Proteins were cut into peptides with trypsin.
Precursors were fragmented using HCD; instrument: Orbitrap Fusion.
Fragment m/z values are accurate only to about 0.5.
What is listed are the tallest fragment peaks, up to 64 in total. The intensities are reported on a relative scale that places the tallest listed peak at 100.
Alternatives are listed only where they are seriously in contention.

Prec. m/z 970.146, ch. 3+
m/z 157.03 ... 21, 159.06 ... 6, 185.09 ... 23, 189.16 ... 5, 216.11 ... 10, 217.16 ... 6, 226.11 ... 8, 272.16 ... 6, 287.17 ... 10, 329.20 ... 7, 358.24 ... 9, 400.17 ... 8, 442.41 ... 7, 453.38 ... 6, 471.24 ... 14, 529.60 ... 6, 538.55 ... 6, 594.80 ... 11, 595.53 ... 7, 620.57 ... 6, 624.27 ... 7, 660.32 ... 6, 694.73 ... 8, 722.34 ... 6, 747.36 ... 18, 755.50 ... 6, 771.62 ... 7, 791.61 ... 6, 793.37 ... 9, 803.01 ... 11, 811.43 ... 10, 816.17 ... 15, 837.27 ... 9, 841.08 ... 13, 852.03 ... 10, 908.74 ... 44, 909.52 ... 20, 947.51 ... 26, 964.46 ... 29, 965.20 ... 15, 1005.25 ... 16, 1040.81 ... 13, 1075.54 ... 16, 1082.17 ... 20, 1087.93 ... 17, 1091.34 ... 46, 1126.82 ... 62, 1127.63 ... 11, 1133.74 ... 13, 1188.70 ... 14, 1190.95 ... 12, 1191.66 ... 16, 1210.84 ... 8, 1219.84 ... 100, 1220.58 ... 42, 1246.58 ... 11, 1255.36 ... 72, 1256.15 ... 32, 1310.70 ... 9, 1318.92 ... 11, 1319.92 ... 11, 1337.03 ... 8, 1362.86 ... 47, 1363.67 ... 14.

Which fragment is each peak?
660.32 [y6], 747.36 [y7 +S], 947.51 [y9 +AE], 1075.54 [y10 +Q], 538.55 [y10++], 1188.70 [y11 +I], 594.80 [y11++], 1005.25 [y19++], 1040.81 [y20++ +A], 1091.34 [y21++ +T], 1126.82 [y22++ +A], 1190.95 [y23++ +E], 1219.84 [y24++ +G], 1255.36 [y25++ +A], 837.27 [y25+++], 1362.86 [y27++ +SQ], 185.09 [b2 +AL], 272.16 [b3 +S], 400.17 [b4 +Q], 471.24 [b5 +A], 329.20 [b7++ +GE], 453.38 [b5-H2O], 852.03 [b18-H2O++], 811.43 [b9-H2O or b17++], 908.74 [y27+++ or b19-H2O++], 1246.58 [y25-NH3++ or y25-H2O++], 964.46 [precursor-H2O+++]

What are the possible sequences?
ALSQAGEATAGHPEEATVIQAESQAKEGK
ID confidence: near certain

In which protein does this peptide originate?
A-kinase anchor protein 5 (Akap5, D3YVF0), residues 319 to 347.

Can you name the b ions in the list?
b2, b3, b4, b5 and b7.

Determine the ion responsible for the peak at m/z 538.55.
You are looking at y10++ at m/z 538.55, which corresponds to the last 10 residues (QAESQAKEGK), charge 2+.